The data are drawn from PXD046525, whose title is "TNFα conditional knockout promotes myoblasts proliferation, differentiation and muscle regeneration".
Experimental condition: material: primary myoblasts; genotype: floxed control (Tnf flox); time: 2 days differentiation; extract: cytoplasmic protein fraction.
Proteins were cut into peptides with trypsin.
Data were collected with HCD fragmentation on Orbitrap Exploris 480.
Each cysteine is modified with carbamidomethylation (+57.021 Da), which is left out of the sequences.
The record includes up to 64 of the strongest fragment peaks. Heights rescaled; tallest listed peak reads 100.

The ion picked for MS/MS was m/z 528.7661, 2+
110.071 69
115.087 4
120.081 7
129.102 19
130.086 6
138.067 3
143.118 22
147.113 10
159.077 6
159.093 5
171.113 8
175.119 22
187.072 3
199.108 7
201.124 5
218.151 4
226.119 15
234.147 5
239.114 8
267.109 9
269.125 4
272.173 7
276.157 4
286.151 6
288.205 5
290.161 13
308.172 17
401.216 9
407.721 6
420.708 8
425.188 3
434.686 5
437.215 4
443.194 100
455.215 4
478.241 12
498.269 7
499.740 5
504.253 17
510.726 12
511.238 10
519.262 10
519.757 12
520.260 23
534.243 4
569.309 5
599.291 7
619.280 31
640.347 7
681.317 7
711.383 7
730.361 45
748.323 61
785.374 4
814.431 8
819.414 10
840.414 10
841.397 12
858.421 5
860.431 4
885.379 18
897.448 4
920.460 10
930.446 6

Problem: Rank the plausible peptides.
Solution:
1. TPQPVEEEK (prob. 0.99)

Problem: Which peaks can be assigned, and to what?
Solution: {"730.361": "y(6)", "129.102": "y(1)-H2O", "841.397": "y(7)-NH3", "478.241": "y(8)++", "519.757": "p-H2O++", "840.414": "y(7)-H2O", "147.113": "y(1)", "420.708": "y(7)-H2O++", "171.113": "a(2)", "199.108": "b(2)", "130.086": "y(1)-NH3", "858.421": "y(7)", "534.243": "y(4)", "276.157": "y(2)", "455.215": "internal PVEE"}
Probably mixed in: SAGEAAAPEPR/2 at m/z 528.26, with b(2) 159.077, y(1) 175.119, y(2) 272.173, y(3) 401.216, y(4) 498.269, y(5) 569.309, y(7) 711.383, y(9) 897.448